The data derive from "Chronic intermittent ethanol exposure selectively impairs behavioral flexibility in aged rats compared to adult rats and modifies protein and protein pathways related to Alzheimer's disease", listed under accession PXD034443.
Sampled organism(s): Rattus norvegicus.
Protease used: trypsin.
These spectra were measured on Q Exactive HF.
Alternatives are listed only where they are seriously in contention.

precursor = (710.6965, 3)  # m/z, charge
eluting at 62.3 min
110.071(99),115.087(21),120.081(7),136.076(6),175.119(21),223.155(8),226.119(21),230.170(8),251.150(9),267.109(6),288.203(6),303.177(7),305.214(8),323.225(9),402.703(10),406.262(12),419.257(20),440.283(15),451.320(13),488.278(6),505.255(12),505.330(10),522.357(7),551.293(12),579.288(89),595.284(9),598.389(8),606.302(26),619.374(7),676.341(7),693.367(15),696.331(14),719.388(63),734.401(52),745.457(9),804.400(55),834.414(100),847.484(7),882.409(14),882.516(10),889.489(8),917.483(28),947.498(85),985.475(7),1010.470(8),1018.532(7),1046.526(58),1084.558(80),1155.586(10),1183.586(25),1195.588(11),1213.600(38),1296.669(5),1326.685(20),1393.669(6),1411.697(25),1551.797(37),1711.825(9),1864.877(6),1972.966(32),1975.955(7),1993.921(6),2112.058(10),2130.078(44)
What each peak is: 110.071 -> Imm-H | 175.119 -> y1 | 223.155 -> internal HL-CO | 226.119 -> internal PQ | 251.150 -> internal HL | 267.109 -> internal EH | 288.203 -> y2 | 305.214 -> cleaved tag | 419.257 -> b1 | 505.255 -> y4 | 551.293 -> a2 | 579.288 -> b2 | 606.302 -> y5 | 676.341 -> b3 | 719.388 -> y6 | 804.400 -> b4 | 834.414 -> y7 | 889.489 -> a5 | 917.483 -> b5 | 947.498 -> y8 | 1018.532 -> a6 | 1046.526 -> b6 | 1084.558 -> y9 | 1155.586 -> a7 | 1183.586 -> b7 | 1195.588 -> y10-H2O | 1213.600 -> y10 | 1296.669 -> b8 | 1326.685 -> y11 | 1411.697 -> b9 | 1551.797 -> y13 | 1711.825 -> y14 | 2130.078 -> precursor
Top candidate: (tmtpro)-NC(cam)PQLEHLDLTGC(cam)LR (0.99)
Error: -0.3 ppm | Cleavages seen: 13 of 14 | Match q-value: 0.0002 | From protein: F-box/LRR-repeat protein 15 (Fbxl15, D4ABB4) | Position in protein: 217-231 | Observed mass: 2129.068 Da